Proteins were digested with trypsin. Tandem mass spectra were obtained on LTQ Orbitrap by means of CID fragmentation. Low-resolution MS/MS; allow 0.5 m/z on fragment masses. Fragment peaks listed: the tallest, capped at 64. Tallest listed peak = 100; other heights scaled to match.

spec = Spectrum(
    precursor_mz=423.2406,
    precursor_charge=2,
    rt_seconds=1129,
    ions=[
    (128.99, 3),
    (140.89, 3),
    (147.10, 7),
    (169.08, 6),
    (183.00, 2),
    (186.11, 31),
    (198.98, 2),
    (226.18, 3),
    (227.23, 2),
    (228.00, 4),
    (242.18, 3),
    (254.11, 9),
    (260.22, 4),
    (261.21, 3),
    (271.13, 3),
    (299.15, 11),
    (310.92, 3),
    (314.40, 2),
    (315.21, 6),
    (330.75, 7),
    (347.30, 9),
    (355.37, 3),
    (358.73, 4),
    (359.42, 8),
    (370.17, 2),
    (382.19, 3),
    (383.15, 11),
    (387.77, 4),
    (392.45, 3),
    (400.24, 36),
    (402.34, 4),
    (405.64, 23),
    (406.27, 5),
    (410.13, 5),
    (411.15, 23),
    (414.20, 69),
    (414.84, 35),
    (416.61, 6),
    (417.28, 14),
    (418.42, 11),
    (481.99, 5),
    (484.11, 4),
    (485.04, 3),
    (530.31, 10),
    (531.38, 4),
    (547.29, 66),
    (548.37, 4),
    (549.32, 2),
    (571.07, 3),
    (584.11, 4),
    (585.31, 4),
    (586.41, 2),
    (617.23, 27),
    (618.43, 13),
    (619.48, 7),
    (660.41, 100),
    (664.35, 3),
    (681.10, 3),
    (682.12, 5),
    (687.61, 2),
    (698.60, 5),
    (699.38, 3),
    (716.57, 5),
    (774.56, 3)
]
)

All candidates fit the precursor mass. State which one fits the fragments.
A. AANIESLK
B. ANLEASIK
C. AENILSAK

B

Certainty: very high
Peak labels:
y(1): 147.10
y(2): 260.22
y(3): 347.30
y(5): 547.29
y(6): 660.41
y(6)++: 330.75
y(7)++: 387.77
b(2): 186.11
b(3): 299.15
y(2)-H2O: 242.18
y(5)-NH3: 530.31
b(2)-NH3: 169.08
b(4)-H2O: 410.13
b(4)-NH3: 411.15
a(3): 271.13
a(4) or y(4)-H2O: 400.24
precursor-H2O++: 414.20
y(5)-NH3 13C: 531.38
y(5) 13C: 548.37